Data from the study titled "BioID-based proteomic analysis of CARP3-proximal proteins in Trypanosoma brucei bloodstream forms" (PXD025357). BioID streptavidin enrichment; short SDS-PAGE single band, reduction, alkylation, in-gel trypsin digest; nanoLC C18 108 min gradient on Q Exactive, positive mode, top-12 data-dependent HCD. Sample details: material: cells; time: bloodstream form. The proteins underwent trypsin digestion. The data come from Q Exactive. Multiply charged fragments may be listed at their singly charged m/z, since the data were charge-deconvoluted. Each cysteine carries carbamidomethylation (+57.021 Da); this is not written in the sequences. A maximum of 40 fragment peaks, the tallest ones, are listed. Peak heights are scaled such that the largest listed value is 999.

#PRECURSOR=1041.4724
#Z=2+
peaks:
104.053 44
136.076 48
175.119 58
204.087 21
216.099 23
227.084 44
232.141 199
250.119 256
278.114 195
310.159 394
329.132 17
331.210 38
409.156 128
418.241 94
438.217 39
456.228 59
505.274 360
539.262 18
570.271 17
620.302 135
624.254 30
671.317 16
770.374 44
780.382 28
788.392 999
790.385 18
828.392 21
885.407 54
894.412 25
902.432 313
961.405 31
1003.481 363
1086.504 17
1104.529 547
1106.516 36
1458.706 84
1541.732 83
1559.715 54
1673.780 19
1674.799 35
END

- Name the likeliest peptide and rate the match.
  NYMNTK[Biotin]TTNPADSSVGR [highly likely, 90%]

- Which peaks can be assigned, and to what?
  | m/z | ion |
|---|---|
| 175.119 | y1 |
| 232.141 | y2 |
| 331.210 | y3 |
| 418.241 | y4 |
| 505.274 | y5 |
| 620.302 | y6 |
| 788.392 | y8 |
| 902.432 | y9 |
| 1003.481 | y10 |
| 1104.529 | y11 |
| 1458.706 | y12 |
| 780.382 | y13^2 |
| 1673.780 | y14 |
| 278.114 | b2 |
| 409.156 | b3 |
| 770.374 | y8-H2O |
| 885.407 | y9-NH3 |
| 1541.732 | y13-H2O |
| 828.392 | y14-H2O^2 |
| 894.412 | y15-NH3^2 |
| 250.119 | a2 |
| 216.099 | NT internal |
| 438.217 | TK[Biotin]-H2O internal |
| 456.228 | TK[Biotin] internal |
| 570.271 | NTK[Biotin] internal |
| 671.317 | NTK[Biotin]T internal |
| 104.053 | imm(M) |
| 136.076 | imm(Y) |